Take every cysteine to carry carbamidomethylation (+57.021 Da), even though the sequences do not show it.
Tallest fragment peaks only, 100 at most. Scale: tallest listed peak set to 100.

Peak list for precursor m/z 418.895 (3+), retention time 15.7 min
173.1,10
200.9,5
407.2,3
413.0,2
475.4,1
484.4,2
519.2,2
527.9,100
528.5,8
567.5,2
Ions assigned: 484.4 -> y8++; 527.9 -> y9++ +S; 200.9 -> b2 +SI; 173.1 -> a2
Sequence: SISEVNHEVLK (uncertain)
Measured neutral mass: 1253.663 Da

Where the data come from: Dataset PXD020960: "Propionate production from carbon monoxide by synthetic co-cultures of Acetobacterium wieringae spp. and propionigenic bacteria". Species listed for the study: Acetobacterium wieringae and Anaerotignum neopropionicum DSM 3847. Sample conditions: strain: Acetobacterium wieringae strain JM + Anaerotignum neopropionicum DSM 3847; material: cell pellet; treatment: carbon monoxide with 20 mM acetate; medium: basal medium with 1 mM formate, 0.1 g/L yeast extract, 20 mM acetate, CO/N2/CO2 (50:30:20) headspace; time: day 4; extract: SDS lysate, in-gel trypsin digest; fraction: gel slice 2. Protease used: trypsin. Fragmentation was carried out by CID, with LTQ Orbitrap as the instrument. Expect fragment mass errors of up to 0.5 m/z.